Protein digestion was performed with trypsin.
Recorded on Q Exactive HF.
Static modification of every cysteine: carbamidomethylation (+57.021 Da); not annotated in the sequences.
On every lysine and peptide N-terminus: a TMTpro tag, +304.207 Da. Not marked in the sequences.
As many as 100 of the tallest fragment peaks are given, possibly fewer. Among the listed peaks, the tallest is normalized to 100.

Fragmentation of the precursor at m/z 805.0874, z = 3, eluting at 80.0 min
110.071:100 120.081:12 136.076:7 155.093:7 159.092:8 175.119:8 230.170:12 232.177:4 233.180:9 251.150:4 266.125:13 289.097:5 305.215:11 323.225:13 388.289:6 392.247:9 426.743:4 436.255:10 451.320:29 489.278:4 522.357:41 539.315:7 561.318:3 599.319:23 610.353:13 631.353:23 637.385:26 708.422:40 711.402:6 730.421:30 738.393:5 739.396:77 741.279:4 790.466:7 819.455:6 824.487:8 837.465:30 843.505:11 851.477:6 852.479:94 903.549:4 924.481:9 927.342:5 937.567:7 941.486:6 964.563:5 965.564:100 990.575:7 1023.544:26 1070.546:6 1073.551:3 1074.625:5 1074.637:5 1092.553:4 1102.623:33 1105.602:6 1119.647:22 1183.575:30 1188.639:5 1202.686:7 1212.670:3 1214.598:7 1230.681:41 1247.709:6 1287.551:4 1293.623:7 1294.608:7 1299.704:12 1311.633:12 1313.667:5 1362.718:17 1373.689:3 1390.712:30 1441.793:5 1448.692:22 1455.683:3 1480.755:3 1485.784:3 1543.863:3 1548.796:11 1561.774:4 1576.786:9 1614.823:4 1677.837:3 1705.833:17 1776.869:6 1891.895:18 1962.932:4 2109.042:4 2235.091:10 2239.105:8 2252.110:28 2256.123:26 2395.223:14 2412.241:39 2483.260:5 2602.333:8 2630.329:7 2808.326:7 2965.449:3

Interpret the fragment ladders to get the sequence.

The precursor's neutral mass is 2412.240 Da, given m/z 805.0874 and charge 3+.

The y ions, taken from the C-terminus, build up from water plus a proton (19.018):
y1 451.320: +432.302 = K(+304.21)
y2 522.357: +71.037 = A
y3 637.385: +115.028 = D
y4 708.422: +71.037 = A
y5 837.465: +129.043 = E
y6 1023.544: +186.079 = W
y7 1183.575: +160.031 = C(+57.02)
y8 1311.633: +128.058 = Q
y9 1448.692: +137.059 = H
y10 1561.774: +113.082 = L/I
The gap from the last y ion to the whole peptide (MH+) is 851.47, which corresponds to a stretch of undetermined residues

b series (read from the N-terminus; start 1.007, a proton):
b1 392.247: +391.240 = S with the terminal +304.21
b2 539.315: +147.068 = F
b3 610.353: +71.038 = A
b4 739.396: +129.043 = E
b5 852.479: +113.083 = L/I
b6 965.564: +113.085 = L/I
b7 1102.623: +137.059 = H
b8 1230.681: +128.058 = Q
b9 1390.712: +160.031 = C(+57.02)
b10 1576.786: +186.074 = W
b11 1705.833: +129.047 = E
b12 1776.869: +71.036 = A
b13 1891.895: +115.026 = D
b14 1962.932: +71.037 = A
MH+ less water exceeds the last b ion by 432.31, corresponding to K(+304.21)

The assignment is SFAELLHQCWEADAK, and calculation gives its mass as 2412.239 Da. Telling L from I takes more than these masses.

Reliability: 0.99
Fragment assignments: 451.32 -> y_1, 522.36 -> y_2, 637.39 -> y_3, 708.42 -> y_4, 837.47 -> y_5, 1023.54 -> y_6, 1183.58 -> y_7, 1311.63 -> y_8, 1448.69 -> y_9, 1561.77 -> y_10, 392.25 -> b_1, 539.32 -> b_2, 610.35 -> b_3, 739.40 -> b_4, 852.48 -> b_5, 965.56 -> b_6, 1102.62 -> b_7, 1230.68 -> b_8, 1390.71 -> b_9, 1576.79 -> b_10, 1705.83 -> b_11, 1776.87 -> b_12, 1891.90 -> b_13, 1962.93 -> b_14, 819.46 -> y_5-H2O, 1293.62 -> y_8-H2O, 1294.61 -> y_8-NH3, 1212.67 -> b_8-H2O, 1373.69 -> b_9-NH3, 711.40 -> a_4, 824.49 -> a_5, 937.57 -> a_6, 1074.63 -> a_7, 1202.69 -> a_8, 1362.72 -> a_9, 1548.80 -> a_10, 1677.84 -> a_11, 251.15 -> internal LH, 266.13 -> internal HQ, 289.10 -> internal QC, 110.07 -> H immonium, 120.08 -> F immonium, 159.09 -> W immonium, 305.22 -> intact tag